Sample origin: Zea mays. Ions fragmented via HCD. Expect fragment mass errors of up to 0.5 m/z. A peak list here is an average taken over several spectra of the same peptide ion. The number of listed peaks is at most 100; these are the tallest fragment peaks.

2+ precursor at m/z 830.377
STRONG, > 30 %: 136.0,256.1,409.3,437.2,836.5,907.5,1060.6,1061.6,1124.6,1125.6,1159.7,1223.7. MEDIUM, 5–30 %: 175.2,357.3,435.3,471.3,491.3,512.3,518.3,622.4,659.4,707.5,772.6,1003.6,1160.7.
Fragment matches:
175.2	y1
622.4	y5
836.5	y7
907.5	y8
1124.6	y10
1223.7	y11
437.2	b4
409.3	a4
256.1	b3-H2O or y2-H2O
518.3	b5-H2O or y4-NH3
136.0	immonium Y
Assignment: DTGYVGC[+57.0215]ALTSNM[+15.9949]VR
Estimated confidence: high
Formula: C67H110N20O25S2 | Calculated monoisotopic mass: 1658.7392 Da | Bond coverage: 6 of 14 | Order taken from the database: D1-Y4, G6-C7, L9-T10, S11-V14